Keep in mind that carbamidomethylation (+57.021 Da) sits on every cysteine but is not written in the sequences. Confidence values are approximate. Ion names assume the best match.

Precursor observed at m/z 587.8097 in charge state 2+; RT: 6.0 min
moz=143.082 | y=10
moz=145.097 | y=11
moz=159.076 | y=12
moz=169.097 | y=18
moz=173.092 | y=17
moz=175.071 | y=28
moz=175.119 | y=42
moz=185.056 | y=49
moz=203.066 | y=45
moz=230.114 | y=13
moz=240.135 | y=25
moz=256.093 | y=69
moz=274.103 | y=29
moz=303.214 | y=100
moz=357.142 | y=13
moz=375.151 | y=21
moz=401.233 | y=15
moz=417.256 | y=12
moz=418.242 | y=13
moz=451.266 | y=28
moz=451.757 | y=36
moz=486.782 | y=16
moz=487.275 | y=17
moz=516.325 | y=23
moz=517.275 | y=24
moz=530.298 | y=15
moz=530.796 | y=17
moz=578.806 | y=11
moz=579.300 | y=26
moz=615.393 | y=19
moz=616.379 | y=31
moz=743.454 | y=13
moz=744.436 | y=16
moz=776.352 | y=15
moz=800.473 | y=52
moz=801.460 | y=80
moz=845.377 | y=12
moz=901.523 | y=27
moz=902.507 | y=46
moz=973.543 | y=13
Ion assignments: 175.12 is y_1, 303.21 is y_2, 417.26 is y_3, 516.33 is y_4, 615.39 is y_5, 743.45 is y_6, 800.47 is y_7, 901.52 is y_8, 451.27 is y_8^2, 486.78 is y_9^2, 530.30 is y_10^2, 203.07 is b_2, 274.10 is b_3, 375.15 is b_4, 185.06 is b_2-18, 256.09 is b_3-18, 357.14 is b_4-18, 175.07 is a_2, 578.81 is prec-18^2, 579.30 is prec-17^2, 145.10 is AT-28 internal, 159.08 is SA internal, 173.09 is AT internal, 230.11 is ATG internal, 530.80 is y_10^2 M+1
Best candidate: DSATGQVVNKR
Confidence in the match: 0.99
Competing matches: none close
Mods: none | Molecular formula: C47H83N17O18 | Theoretical neutral mass: 1173.6102 Da | Error: -4.6 ppm | Matched intensity: 66% | Organism: Myxococcus xanthus | Precursor neutral mass: 1173.605 Da

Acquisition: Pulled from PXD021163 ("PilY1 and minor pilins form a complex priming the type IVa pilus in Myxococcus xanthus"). The sample comes from Myxococcus xanthus DK 1622. Conditions of this sample: strain: DK1622 derivative. Peptides were produced with trypsin as the protease. Spectrometer: Q Exactive.